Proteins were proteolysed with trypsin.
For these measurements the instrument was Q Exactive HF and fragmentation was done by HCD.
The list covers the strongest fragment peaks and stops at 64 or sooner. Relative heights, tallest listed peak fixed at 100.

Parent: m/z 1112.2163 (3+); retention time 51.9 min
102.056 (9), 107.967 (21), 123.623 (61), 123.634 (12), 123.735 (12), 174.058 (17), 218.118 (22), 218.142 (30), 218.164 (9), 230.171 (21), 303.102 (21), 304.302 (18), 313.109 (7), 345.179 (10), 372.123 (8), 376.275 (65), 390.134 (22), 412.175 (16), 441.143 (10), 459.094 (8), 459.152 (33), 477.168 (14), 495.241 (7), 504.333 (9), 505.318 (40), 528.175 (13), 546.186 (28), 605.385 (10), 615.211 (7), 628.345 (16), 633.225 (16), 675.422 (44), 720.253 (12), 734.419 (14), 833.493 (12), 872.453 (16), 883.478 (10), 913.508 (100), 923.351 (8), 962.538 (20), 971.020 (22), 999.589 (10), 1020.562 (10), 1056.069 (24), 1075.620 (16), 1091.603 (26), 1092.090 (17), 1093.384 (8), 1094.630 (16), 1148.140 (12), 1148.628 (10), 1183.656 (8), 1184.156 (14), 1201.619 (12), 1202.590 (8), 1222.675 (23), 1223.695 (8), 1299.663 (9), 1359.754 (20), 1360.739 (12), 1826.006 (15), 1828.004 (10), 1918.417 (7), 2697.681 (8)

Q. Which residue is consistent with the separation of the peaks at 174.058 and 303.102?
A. Gap 129.044: glutamate (E), residue mass 129.043.

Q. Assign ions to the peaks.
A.
y1	376.275
y2	504.333
y3	605.385
y4	734.419
y5	833.493
y6	962.538
y7	1075.620
y8	1222.675
y9	1359.754
y13	1826.006
y13^2+	913.508
y14^2+	971.020
y15^2+	1020.562
y16^2+	1056.069
y17^2+	1091.603
y18^2+	1148.140
y19^2+	1183.656
b1	174.058
b2	303.102
b3	390.134
b4	477.168
b3-18	372.123
b4-18	459.152
b5-18	546.186
b6-18	633.225
b7-18	720.253
Imm-E	102.056
whole tag	230.171
y19^2+ 13C	1184.156

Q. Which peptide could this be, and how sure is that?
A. (+42.01)-MESSSSSSGSALAAVDPQLQHFIEVETQK(+229.16) (prob. 0.99)